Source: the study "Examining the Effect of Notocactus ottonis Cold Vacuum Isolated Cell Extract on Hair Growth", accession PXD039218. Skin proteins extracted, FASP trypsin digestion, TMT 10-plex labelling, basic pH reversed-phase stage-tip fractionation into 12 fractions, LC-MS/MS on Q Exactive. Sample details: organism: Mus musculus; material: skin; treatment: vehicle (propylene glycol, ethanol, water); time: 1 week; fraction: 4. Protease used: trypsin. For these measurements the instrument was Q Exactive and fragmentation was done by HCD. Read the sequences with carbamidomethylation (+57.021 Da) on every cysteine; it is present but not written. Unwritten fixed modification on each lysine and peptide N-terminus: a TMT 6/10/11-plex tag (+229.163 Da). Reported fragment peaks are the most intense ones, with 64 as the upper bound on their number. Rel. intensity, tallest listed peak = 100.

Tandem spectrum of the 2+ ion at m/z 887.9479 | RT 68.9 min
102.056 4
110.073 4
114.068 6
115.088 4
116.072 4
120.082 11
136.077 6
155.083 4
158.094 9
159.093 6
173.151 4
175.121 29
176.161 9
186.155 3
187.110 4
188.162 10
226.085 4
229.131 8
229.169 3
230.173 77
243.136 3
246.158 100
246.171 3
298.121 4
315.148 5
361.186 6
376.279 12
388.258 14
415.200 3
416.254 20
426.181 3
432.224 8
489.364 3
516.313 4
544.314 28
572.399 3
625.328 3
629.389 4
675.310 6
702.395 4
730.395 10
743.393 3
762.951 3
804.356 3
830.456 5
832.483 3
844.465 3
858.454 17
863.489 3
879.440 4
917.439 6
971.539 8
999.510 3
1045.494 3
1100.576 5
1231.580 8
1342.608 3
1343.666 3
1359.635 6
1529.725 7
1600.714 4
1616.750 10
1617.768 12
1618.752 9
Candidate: WQWQLENEADAR, 99%
Modified residues: only the fixed ones | Molecular formula: C76[13C]4H116N21[15N]O24 | Monoisotopic mass: 1773.8637 Da | Precursor error: +9.9 ppm | Matched intensity: 72% | Bond coverage: 10 of 11 | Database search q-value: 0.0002 | Source protein: Trichohyalin (Tchh, A0A0B4J1F9) | Observed mass: 1773.881 Da | Order not shown by the fragments: N7-E8
Peak labels: 246.16 [y2] | 230.17 [intact tag] | 175.12 [y1] | 544.31 [b2] | 416.25 [b1] | 858.45 [b4] | 388.26 [a1] | 730.40 [b3] | 158.09 [y1-17] | 229.13 [y2-17] | 971.54 [b5] | 1231.58 [y10] | 432.22 [y4] | 1529.73 [b10] | 361.19 [y3] | 159.09 [imm. W] | 1359.64 [y11] | 675.31 [y6] | 917.44 [y8] | 830.46 [a4] | 1100.58 [b6] | 315.15 [int QW] | 102.06 [imm. E] | 516.31 [a2] | 702.40 [a3] | 879.44 [prec-17^2+] | 1045.49 [y9] | 1343.67 [b8] | 1342.61 [y11-17] | 243.14 [int LE] | 415.20 [y4-17] | 804.36 [y7]